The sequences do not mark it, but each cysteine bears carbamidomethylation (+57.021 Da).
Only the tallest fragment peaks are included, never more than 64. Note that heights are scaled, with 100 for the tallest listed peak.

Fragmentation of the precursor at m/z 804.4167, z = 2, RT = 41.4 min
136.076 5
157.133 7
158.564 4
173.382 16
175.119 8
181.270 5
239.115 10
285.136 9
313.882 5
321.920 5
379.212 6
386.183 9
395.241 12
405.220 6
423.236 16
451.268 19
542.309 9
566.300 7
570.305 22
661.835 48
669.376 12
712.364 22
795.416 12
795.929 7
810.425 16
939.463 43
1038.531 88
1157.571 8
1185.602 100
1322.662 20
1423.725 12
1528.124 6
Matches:
1) ALTHFVEMIDYLR: 99%
Modifications: none
Formula: C74H114N18O20S
Calculated monoisotopic mass: 1606.8177 Da
Bonds covered: 9 of 12
Measured neutral mass: 1606.819 Da
Peaks accounted for: 136.08 [Y immonium] | 157.13 [a2] | 175.12 [y1] | 239.12 [int(TH)] | 285.14 [int(HF)] | 386.18 [int(THF)] | 395.24 [a4] | 423.24 [b4] | 451.27 [y3] | 542.31 [a5] | 566.30 [y4] | 570.31 [b5] | 661.84 [y10^2] | 669.38 [b6] | 712.36 [y11^2] | 795.42 [prec-18^2] | 810.43 [y6] | 939.46 [y7] | 1038.53 [y8] | 1157.57 [b10] | 1185.60 [y9] | 1322.66 [y10]

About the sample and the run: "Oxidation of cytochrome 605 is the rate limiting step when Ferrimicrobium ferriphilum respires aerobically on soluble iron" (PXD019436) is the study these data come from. Biological source: Ferrimicrobium acidiphilum DSM 19497. Peptides were generated by digestion with trypsin. The mass spectrometer used was Orbitrap Fusion, with HCD as the fragmentation method.